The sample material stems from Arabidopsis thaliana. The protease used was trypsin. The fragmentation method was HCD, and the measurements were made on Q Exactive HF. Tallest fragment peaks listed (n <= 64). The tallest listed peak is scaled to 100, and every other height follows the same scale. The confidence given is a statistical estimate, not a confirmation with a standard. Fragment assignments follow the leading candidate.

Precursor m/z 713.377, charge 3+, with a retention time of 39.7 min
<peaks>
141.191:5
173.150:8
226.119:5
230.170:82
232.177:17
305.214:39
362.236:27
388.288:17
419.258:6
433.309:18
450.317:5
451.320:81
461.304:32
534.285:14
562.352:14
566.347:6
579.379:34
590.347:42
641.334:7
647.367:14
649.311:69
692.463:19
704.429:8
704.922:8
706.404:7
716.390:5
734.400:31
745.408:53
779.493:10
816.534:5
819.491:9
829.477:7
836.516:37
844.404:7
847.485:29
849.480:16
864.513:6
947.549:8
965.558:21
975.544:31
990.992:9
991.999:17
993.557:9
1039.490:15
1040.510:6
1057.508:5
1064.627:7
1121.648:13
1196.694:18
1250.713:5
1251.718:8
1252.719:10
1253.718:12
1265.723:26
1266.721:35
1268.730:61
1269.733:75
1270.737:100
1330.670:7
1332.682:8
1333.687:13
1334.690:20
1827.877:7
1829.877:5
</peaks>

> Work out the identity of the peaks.
- y1 +K[TMTpro], 451.320
- y2 +D, 566.347
- y4 +PW, 849.480
- y10^2, 745.408
- b1 +[TMTpro]-N, 419.258
- b2 +D, 534.285
- b3 +D, 649.311
- b12^2, 844.404
- y1-H2O, 433.309
- tag ion, 305.214

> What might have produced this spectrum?
1. [TMTpro]-NDDPQTASRPWDK[TMTpro] (99%)
Another precursor seems to contribute: [TMTpro]-GVEGSLQK[TMTpro] (2+, m/z 713.43): b2 461.304, y2 579.379, b3 590.347, b4 647.367, y3 692.463, b5 734.400, y4 779.493, y5 836.516, b6 847.485, y6 965.558, b7 975.544, y7 1064.627